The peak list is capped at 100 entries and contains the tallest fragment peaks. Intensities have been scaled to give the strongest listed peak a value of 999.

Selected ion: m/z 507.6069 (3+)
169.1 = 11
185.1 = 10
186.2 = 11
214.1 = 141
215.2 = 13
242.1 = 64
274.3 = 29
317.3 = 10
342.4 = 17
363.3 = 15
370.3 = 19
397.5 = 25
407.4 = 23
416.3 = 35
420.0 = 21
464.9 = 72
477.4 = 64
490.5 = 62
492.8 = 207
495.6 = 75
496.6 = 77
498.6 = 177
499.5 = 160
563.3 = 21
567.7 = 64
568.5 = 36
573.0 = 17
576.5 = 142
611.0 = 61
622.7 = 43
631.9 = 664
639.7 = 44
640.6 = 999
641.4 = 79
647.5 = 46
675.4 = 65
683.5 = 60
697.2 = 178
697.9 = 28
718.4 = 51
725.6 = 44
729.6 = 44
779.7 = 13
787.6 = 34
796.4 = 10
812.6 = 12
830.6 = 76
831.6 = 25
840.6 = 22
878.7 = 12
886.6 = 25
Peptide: (+57.02)-ALQQQGLTADKYK
P(correct): 85%
PTMs: carbamidomethylation on the N-terminus
Molecular formula: C66H109N19O22
Explained intensity: 41%
Bonds covered: 6 of 12
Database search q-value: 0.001
Measured neutral mass: 1519.799 Da
Order not fixed by the main ion series: Q5-G6, T8-K13
Fragment assignments: y6 = 725.6, y7^2 = 420.0, y10^2 = 576.5, y11^2 = 640.6, y12^2 = 697.2, b4 = 498.6, b6 = 683.5, a2 = 214.1

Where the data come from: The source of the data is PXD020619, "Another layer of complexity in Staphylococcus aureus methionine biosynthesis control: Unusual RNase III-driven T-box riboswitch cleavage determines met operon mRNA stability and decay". The biological material was derived from Staphylococcus aureus subsp. aureus str. Newman. Recorded for this sample: strain: Newman; material: cells; medium: chemically defined medium without methionine; treatment: methionine addition after methionine deprivation; dose: 10 mM methionine. Cleaved with trypsin. Low-resolution MS/MS; allow 0.5 m/z on fragment masses.